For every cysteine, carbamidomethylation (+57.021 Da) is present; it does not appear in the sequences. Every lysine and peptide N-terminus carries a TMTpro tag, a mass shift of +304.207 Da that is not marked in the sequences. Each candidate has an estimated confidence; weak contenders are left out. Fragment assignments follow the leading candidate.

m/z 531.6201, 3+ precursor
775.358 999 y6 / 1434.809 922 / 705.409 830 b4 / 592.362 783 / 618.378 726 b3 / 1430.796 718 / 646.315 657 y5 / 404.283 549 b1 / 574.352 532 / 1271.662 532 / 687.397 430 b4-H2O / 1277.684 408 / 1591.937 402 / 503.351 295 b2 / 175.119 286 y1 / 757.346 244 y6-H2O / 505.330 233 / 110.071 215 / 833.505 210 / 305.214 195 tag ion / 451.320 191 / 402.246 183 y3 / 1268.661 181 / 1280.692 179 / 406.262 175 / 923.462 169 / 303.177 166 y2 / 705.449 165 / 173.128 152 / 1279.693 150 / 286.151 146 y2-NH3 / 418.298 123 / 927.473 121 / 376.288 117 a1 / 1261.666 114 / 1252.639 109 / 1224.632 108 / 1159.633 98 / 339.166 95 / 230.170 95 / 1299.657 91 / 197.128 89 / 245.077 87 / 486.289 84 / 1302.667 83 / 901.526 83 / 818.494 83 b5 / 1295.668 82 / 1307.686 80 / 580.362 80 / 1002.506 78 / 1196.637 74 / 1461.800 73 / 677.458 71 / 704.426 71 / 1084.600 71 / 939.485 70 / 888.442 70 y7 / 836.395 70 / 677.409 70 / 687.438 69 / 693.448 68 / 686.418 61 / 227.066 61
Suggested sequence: VVDSIEDEVQR
Posterior probability: 99%
Modified residues: only the fixed ones
Theoretical neutral mass: 1591.8378 Da
Share of listed intensity explained: 40%
Backbone bonds with an ion: 9 of 10
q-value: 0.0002
Measured neutral mass: 1591.838 Da

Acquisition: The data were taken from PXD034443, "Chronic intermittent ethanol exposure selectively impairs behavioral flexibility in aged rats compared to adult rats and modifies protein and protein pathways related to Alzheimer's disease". The sample originates from Rattus norvegicus. Sample conditions: material: hippocampus; time: aged (70 weeks old at start); tmt mix: ethanol gavage and water gavage rats; fraction: 8. For digestion, trypsin was used. MS used: Q Exactive HF.